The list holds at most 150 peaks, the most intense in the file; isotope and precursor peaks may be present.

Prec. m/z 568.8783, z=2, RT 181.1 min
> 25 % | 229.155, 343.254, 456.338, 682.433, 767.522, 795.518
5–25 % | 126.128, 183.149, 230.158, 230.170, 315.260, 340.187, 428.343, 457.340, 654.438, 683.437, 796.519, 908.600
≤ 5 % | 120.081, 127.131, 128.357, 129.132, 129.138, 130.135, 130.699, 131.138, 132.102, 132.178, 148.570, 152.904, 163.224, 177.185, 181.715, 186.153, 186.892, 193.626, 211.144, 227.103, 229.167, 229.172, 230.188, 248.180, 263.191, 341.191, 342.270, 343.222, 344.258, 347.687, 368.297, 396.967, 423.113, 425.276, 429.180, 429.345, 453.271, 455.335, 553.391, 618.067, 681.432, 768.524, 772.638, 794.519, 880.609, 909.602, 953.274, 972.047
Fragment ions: reporter = 126.128 | reporter = 127.131 | reporter = 129.132 | reporter = 129.138 | reporter = 130.135 | reporter = 131.138 | y1 = 132.102 | y2-H2O = 211.144 | internal PE = 227.103 | y2 = 229.155 | y2 13C = 230.158 | whole tag = 230.170 | a1 = 315.260 | internal LPE = 340.187 | internal LPE 13C = 341.191 | b1 = 343.254 | b1 13C = 344.258 | a2 = 428.343 | a2 13C = 429.345 | internal LPEI = 453.271 | b2 = 456.338 | b2 13C = 457.340 | b3 = 553.391 | a4 = 654.438 | b4 = 682.433 | b4 13C = 683.437 | a5 = 767.522 | a5 13C = 768.524 | b5 = 795.518 | b5 13C = 796.519 | a6 = 880.609 | b6 = 908.600 | b6 13C = 909.602
Best candidate: [TMT6plex]-ILPEIIPI
Match probability: 0.99
Mods: a TMT 6/10/11-plex tag on the N-terminus; Chemical formula: C53[13C]4H98N9[15N]O13; Theoretical neutral mass: 1135.7419 Da; Precursor mass error: +0.1 ppm; Intensity explained: 93%; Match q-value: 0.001; Source protein: Stalled ribosome sensor GCN1 (GCN1, Q92616); Species: Homo sapiens; Neutral mass: 1135.742 Da; Cleavage: one end was not made by the enzyme

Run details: Organism(s): Homo sapiens. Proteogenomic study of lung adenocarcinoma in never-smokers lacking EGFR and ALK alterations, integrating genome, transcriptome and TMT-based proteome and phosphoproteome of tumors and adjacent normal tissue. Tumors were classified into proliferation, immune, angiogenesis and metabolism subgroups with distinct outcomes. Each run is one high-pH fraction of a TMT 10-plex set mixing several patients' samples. Experimental condition: material: lung tissue; clinical group: never-smoker lung adenocarcinoma without EGFR or ALK alteration; extract: tryptic peptides, high-pH reversed-phase fraction, global proteome; fraction: 16. The proteins had been digested by trypsin. Instrument used: Q Exactive. Fragmentation used: HCD.